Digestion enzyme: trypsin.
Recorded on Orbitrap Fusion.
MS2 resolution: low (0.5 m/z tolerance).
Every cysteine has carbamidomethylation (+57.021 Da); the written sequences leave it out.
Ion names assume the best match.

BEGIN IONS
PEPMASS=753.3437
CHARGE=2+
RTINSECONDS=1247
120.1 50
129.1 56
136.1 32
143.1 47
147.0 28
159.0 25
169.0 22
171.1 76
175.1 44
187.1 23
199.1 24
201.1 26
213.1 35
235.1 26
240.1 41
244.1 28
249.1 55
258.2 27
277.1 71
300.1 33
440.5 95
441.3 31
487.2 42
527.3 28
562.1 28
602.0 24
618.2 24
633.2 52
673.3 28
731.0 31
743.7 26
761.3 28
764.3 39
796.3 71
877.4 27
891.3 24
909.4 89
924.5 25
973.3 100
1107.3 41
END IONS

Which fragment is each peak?
129.1 [y_1-18], 143.1 [a_2], 147.0 [y_1], 171.1 [b_2], 258.2 [y_2-18], 300.1 [b_3], 562.1 [y_5], 633.2 [y_6], 764.3 [y_7], 877.4 [y_8], 1107.3 [y_10]

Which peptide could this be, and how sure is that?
{"AVEVDDIMAGNDEK": "very high, 99%"}

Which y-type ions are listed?
y1, y5, y6, y7, y8 and y10.

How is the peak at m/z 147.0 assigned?
What appears at m/z 147.0 is y_1, namely the last residue (K), charge 1+.

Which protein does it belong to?
GH08712p (Snr1, Q24090, Drosophila melanogaster), residues 78 to 91.